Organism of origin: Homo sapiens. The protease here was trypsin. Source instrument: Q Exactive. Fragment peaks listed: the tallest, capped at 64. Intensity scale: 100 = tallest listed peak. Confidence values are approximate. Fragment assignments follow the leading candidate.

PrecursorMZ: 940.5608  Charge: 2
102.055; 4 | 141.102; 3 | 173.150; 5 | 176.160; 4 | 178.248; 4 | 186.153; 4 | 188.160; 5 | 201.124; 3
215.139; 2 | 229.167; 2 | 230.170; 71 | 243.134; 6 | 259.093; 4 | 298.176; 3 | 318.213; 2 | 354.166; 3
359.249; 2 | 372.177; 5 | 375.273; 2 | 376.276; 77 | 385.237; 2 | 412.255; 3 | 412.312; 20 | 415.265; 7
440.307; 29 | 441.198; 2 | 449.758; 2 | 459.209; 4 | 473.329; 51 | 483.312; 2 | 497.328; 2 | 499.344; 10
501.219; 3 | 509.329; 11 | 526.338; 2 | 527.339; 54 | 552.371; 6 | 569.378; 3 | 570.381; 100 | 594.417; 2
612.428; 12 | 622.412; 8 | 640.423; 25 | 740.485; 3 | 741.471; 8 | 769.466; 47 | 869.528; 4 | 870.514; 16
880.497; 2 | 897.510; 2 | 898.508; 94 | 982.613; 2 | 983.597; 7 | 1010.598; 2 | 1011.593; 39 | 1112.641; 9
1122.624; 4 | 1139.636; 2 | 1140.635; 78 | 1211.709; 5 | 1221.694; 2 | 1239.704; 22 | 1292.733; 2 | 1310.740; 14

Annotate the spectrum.
y1 +K(tmt) at 376.276 | y2 +P at 473.329 | y3 +P at 570.381 | y5 +VA at 740.485 | y6 +E at 869.528 | y7 +I at 982.613 | b2 +(tmt)-PL at 440.307 | b3 +S at 527.339 | b4 +I at 640.423 | b5 +E at 769.466 | b6 +E at 898.508 | b7 +I at 1011.593 | b8 +E at 1140.635 | b9 +V at 1239.704 | b10 +A at 1310.740 | y1-17 at 359.249 | y3-18 at 552.371 | b3-18 at 509.329 | b4-18 at 622.412 | b6-18 at 880.497 | b8-18 at 1122.624 | b9-18 at 1221.694 | b10-18 at 1292.733 | a2 at 412.312 | a3 at 499.344 | a4 at 612.428 | a5 at 741.471 | a6 at 870.514 | a7 at 983.597 | a8 at 1112.641 | a9 at 1211.709 | internal LS at 201.124 | internal IE-28 at 215.139 | internal IE at 243.134 | internal EE at 259.093 | internal IEE-18 at 354.166 | internal IEE at 372.177 | internal SIEE at 459.209 | internal EEIE at 501.219 | immonium E at 102.055 | cleaved tag at 230.170

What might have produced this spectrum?
(tmt)-PLSIEEIEVAPPK(tmt) [0.99]